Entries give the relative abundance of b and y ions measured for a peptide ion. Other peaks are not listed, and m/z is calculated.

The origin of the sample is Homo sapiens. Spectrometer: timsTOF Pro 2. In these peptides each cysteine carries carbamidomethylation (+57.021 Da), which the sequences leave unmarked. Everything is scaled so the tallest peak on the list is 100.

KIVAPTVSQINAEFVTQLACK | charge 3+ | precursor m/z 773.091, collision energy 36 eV
341.2547=66.9 = b3; 378.1806=73.5 = y3;
491.2646=55.1 = y4; 519.3213=91.9 = b10++;
610.3923=25.7 = b6; 611.8613=95.6 = b12++;
619.3232=33.8 = y5; 697.3608=38.2 = y12++;
709.4607=39.0 = b7; 720.3709=30.9 = y6;
749.9169=61.8 = b14++; 761.3901=100.0 = y13++;
796.4927=98.5 = b8; 799.4510=6.6 = b15++;
819.4393=52.9 = y7; 924.5513=41.2 = b9;
953.4906=65.4 = y17++; 966.5077=70.6 = y8;
1037.6354=44.8 = b10; 1038.5433=73.5 = y19++;
1095.5503=24.3 = y9; 1166.5874=42.7 = y10;
1280.6304=8.8 = y11; 1393.7144=47.1 = y12

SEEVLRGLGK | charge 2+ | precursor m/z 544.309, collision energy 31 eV
217.0819=70.2 = b2; 346.1245=94.7 = b3;
374.2398=46.6 = y4; 445.1929=58.8 = b4;
530.3409=87.8 = y5; 643.4250=64.1 = y6;
714.3781=51.9 = b6; 742.4934=69.5 = y7;
771.3995=45.8 = b7; 871.5359=75.6 = y8;
884.4836=67.2 = b8; 941.5051=32.1 = b9;
1000.5786=100.0 = y9

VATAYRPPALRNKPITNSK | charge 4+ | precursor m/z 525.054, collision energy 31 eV
348.1877=38.5 = y3; 380.2110=56.6 = b7++;
394.2372=58.8 = y7++; 449.2354=100.0 = y4;
464.2560=73.6 = b9++; 562.3195=18.7 = y5;
585.8513=13.7 = y10++; 659.3723=34.1 = y6;
718.4226=67.6 = y13++; 719.9175=4.9 = b13++;
787.4672=26.9 = y7; 878.0048=37.9 = y15++;
913.5234=44.5 = y16++; 927.5047=58.8 = b9;
1338.7852=40.1 = y12

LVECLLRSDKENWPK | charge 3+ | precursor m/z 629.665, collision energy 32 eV
244.1656=40.1 = y2; 342.2024=20.5 = b3;
430.2449=17.9 = y3; 502.2330=27.4 = b4;
544.2878=18.9 = y4; 580.2964=28.3 = y9++;
636.8384=29.2 = y10++; 672.3530=18.4 = b11++;
693.3804=34.7 = y11++; 729.3745=11.6 = b12++;
773.3958=39.4 = y12++; 801.4254=17.0 = y6;
837.9171=100.0 = y13++; 870.9406=21.9 = b14++;
887.4512=30.4 = y14++; 1003.4843=16.3 = y8;
1086.5612=15.1 = b9

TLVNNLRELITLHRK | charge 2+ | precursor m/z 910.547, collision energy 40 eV
542.2933=100.0 = b5; 655.3774=16.0 = b6;
811.4785=15.8 = b7; 1009.6153=11.2 = y8;
1053.6051=12.9 = b9; 1165.7164=14.1 = y9;
1166.6892=21.9 = b10; 1278.8004=29.4 = y10;
1380.8209=10.3 = b12

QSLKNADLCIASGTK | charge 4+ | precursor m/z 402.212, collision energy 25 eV
379.1956=88.4 = b7++; 425.2286=100.0 = y8++;
435.7376=75.2 = b8++; 571.3198=99.2 = b5;
576.3351=48.1 = y6; 651.3295=31.8 = b12++;
736.3658=58.9 = y7; 739.3876=69.0 = y14++;
757.3839=72.9 = b7

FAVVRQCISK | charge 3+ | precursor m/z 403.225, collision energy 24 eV
234.1448=15.0 = y2; 445.7475=48.3 = y7++;
495.2817=100.0 = y8++; 507.2596=19.8 = y4;
530.8002=46.8 = y9++; 531.2817=10.1 = b9++;
573.3508=30.3 = b5; 861.4399=33.7 = b7;
890.4877=16.1 = y7; 974.5240=23.2 = b8

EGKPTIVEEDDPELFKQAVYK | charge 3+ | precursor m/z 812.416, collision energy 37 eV
315.1663=52.3 = b3; 412.2191=51.4 = b4;
498.7975=100.0 = y8++; 513.2667=37.2 = b5;
608.3402=59.6 = y5; 611.8452=45.9 = y10++;
626.3508=23.9 = b6; 655.8091=45.9 = b12++;
669.3586=48.2 = y11++; 736.4352=50.9 = y6;
791.3934=73.4 = y13++; 850.4067=61.9 = b15++;
854.4618=19.7 = b8; 855.9147=64.2 = y14++;
883.5036=30.3 = y7; 905.4489=32.1 = y15++;
961.9909=30.3 = y16++; 983.5044=11.9 = b9;
996.5877=39.9 = y8; 1012.5148=63.3 = y17++;
1061.0411=54.6 = y18++; 1063.5363=35.8 = b19++;
1125.6302=24.3 = y9; 1213.5583=23.4 = b11;
1222.6830=17.4 = y10; 1439.6537=10.6 = b13;
1452.7369=29.8 = y12